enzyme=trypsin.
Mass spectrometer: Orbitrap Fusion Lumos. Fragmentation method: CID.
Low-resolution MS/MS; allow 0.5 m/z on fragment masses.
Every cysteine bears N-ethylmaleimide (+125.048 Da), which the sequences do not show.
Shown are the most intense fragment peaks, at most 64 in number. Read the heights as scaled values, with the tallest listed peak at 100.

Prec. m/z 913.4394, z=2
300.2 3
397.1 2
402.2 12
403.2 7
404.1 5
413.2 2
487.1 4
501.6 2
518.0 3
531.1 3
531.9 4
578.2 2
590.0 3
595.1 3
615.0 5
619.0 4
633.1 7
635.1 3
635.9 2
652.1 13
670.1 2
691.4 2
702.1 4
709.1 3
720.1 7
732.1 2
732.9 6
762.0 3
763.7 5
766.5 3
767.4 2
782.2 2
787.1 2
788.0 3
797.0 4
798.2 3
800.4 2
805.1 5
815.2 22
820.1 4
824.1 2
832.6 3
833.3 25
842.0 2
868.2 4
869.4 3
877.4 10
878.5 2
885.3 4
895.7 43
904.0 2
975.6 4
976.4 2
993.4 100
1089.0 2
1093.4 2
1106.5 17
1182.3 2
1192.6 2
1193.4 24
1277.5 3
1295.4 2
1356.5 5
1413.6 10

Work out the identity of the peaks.
993.4 y8, 833.3 b8, 1193.4 y10, 815.2 b8-H2O, 1106.5 y9, 1413.6 y12, 633.1 b6, 720.1 b7, 1356.5 y11, 702.1 b7-H2O, 619.0 y5, 518.0 y4, 413.2 b4, 1093.4 b10

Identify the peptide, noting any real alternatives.
* GELLGYSLPYNTNNDR: 0.99

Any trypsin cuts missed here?
None were missed.